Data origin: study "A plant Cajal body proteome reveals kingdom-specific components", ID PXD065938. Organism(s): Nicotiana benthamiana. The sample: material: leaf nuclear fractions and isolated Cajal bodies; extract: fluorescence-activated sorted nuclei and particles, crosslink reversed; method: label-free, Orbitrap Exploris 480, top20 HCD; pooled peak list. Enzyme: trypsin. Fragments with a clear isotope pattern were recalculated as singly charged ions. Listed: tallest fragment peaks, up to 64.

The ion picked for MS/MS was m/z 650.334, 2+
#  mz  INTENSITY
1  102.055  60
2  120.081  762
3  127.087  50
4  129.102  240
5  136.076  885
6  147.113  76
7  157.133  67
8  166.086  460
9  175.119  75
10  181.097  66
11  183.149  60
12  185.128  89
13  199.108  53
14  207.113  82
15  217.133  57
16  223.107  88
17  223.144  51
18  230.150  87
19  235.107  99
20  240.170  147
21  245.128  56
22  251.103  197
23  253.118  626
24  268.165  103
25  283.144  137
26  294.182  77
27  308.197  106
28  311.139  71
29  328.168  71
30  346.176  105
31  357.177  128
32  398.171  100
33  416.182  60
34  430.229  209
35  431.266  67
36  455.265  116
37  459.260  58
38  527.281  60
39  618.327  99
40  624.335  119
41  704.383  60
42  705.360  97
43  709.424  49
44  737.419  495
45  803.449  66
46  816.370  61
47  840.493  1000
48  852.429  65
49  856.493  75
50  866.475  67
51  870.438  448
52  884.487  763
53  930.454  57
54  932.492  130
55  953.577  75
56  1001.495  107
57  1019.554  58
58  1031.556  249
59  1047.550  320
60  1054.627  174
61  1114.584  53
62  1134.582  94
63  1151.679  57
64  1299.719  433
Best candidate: TKAEPPIFYSF [99%]
Elemental formula: C64H90N12O17
Calculated monoisotopic mass: 1298.6547 Da
Order taken from the database: T1-K2, A3-E4
Fragment matches: 102.06 = immonium E, 120.08 = immonium F, 136.08 = immonium Y, 166.09 = y1, 223.11 = int(YS-CO), 230.15 = b2, 235.11 = y2-H2O, 251.10 = int(YS), 253.12 = y2, 283.14 = int(FY-CO), 308.20 = int(PPI), 311.14 = int(FY), 398.17 = y3-H2O, 416.18 = y3, 430.23 = b4, 455.27 = int(PPIF), 527.28 = b5, 618.33 = int(PPIFY), 624.34 = b6, 705.36 = int(PPIFYS), 709.42 = a7, 737.42 = b7, 852.43 = y7-H2O, 856.49 = a8, 866.48 = b8-H2O, 870.44 = y7, 884.49 = b8, 1019.55 = a9, 1047.55 = b9, 1134.58 = b10